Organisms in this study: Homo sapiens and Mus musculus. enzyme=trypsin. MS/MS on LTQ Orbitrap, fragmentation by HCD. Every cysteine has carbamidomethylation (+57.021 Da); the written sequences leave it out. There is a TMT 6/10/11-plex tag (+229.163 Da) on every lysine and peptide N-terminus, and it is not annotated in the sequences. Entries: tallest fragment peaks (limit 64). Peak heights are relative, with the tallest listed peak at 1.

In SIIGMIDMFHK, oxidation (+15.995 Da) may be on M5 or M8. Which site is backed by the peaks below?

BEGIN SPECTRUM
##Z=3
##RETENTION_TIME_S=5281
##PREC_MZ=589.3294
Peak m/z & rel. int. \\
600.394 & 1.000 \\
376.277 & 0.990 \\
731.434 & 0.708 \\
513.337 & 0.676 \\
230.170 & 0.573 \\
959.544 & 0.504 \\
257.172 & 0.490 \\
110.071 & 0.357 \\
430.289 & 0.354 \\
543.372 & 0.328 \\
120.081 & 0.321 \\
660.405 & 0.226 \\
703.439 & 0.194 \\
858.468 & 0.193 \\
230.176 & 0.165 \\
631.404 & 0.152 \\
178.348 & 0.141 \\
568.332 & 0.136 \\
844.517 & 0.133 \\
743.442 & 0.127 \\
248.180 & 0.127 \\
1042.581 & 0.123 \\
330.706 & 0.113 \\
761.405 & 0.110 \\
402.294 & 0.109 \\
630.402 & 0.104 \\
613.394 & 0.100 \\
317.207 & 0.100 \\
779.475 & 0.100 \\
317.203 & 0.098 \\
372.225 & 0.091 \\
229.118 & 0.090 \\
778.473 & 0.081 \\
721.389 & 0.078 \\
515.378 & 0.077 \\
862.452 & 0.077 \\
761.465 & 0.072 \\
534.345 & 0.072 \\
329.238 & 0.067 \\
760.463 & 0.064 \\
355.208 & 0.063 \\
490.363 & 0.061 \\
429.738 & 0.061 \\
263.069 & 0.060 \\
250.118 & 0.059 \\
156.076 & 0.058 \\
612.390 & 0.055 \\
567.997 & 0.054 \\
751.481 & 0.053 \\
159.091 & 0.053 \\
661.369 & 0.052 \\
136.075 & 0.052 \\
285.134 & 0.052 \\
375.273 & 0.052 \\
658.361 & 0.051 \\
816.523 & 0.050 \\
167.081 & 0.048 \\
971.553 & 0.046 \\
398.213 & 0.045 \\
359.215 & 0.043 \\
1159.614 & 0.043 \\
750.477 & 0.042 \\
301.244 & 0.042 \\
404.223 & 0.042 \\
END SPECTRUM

The peptide is SIIGMIDM[Oxidation]FHK, with the modification on M8. The ion evidence from b5 at 731.434, b6 at 844.517 and b7 at 959.544 matches a modified M8 and not a modification on M5.

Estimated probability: 0.99
Fragment assignments: {"y1": 376.277, "y2": 513.337, "y2++": 257.172, "y3": 660.405, "y3++": 330.706, "y4++": 404.223, "b1": 317.203, "b2": 430.289, "b3": 543.372, "b4": 600.394, "b5": 731.434, "b6": 844.517, "b7": 959.544, "y4-CH4SO": 743.442, "y4-CH4SO++": 372.225, "y5-CH4SO": 858.468, "y6-CH4SO": 971.553, "y8-CH4SO": 1159.614, "b8-CH4SO": 1042.581, "a2": 402.294, "a3": 515.378, "a5": 703.439, "a6": 816.523, "precursor-CH4SO+++": 567.997, "internal ID": 229.118, "internal DM[Oxidation]": 263.069, "internal FH": 285.134, "H immonium": 110.071, "F immonium": 120.081, "intact tag": 230.170}